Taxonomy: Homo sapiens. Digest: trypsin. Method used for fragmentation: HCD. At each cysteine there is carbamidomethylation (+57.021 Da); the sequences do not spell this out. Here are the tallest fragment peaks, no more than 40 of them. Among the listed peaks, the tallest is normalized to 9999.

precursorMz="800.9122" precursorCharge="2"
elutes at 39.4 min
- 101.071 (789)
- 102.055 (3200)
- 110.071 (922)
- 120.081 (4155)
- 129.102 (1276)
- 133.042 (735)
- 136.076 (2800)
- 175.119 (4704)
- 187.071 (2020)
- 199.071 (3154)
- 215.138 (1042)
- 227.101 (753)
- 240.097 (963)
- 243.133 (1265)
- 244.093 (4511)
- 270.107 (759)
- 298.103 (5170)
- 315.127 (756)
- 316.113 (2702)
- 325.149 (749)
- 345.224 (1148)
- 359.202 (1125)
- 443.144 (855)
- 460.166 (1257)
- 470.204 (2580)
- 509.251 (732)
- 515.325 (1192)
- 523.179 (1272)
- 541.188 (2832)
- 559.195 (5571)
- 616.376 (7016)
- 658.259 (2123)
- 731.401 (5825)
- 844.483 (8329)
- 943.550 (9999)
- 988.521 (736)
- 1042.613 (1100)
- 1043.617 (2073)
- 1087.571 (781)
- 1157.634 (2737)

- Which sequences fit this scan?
  [+42.0106]-GSEQDVVIDTGLGLR
Reliability: 0.99

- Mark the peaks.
  175.12 is y_1, 345.22 is y_3, 515.33 is y_5, 616.38 is y_6, 731.40 is y_7, 844.48 is y_8, 943.55 is y_9, 1042.61 is y_10, 1157.63 is y_11, 187.07 is b_2, 316.11 is b_3, 559.20 is b_5, 658.26 is b_6, 298.10 is b_3-H2O, 541.19 is b_5-H2O, 244.09 is int(QD), 460.17 is int(SEQD), 101.07 is imm Q, 102.06 is imm E

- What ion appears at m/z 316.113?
  The peak at m/z 316.113 comes from b_3, that is, the first 3 residues (GSE), charge 1+.

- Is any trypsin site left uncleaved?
  No missed sites.